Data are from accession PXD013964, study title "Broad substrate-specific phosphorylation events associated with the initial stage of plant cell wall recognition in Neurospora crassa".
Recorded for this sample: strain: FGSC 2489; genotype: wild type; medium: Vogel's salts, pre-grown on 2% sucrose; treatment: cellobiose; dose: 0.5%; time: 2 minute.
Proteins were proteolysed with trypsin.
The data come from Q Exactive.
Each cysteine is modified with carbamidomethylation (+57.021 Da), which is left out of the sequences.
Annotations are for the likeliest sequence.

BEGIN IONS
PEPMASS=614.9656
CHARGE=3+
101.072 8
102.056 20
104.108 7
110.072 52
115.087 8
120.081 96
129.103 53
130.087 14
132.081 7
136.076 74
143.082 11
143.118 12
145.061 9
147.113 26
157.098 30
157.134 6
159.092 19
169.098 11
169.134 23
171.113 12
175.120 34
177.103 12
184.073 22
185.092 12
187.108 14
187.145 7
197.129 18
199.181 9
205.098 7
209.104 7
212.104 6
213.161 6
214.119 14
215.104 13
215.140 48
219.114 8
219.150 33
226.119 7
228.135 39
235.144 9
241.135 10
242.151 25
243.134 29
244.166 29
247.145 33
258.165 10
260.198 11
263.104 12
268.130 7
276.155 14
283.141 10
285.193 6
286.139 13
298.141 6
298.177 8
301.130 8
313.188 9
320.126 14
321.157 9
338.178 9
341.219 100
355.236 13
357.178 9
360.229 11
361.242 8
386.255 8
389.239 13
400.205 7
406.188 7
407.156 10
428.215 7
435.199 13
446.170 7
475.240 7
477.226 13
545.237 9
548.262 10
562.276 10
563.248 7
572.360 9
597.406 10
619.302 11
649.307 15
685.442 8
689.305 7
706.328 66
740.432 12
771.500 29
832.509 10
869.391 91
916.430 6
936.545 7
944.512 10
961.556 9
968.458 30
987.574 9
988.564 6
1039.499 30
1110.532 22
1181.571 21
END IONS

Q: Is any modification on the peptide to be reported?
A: No, there is none to report.

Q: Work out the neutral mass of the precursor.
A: 1841.875 Da, calculated as (m/z − 1.00728) × 3.

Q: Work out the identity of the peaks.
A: 175.120 [y_1] | 338.178 [y_2] | 475.240 [y_3] | 562.276 [y_4] | 649.307 [y_5] | 706.328 [y_6] | 869.391 [y_7] | 435.199 [y_7^2+] | 968.458 [y_8] | 1039.499 [y_9] | 1110.532 [y_10] | 1181.571 [y_11] | 157.098 [b_2] | 563.248 [b_6] | 321.157 [y_2-17] | 689.305 [y_6-17] | 226.119 [b_3-18] | 283.141 [b_4-18] | 545.237 [b_6-18] | 129.103 [a_2] | 214.119 [internal AAA] | 242.151 [internal VAA] | 286.139 [internal DVA] | 313.188 [internal VAAA] | 320.126 [internal GFD] | 357.178 [internal DVAA] | 407.156 [internal SGFD] | 110.072 [imm. H] | 120.081 [imm. F] | 136.076 [imm. Y]

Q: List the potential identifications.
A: VGSGFDVAAAVYGSSHYR [very strong]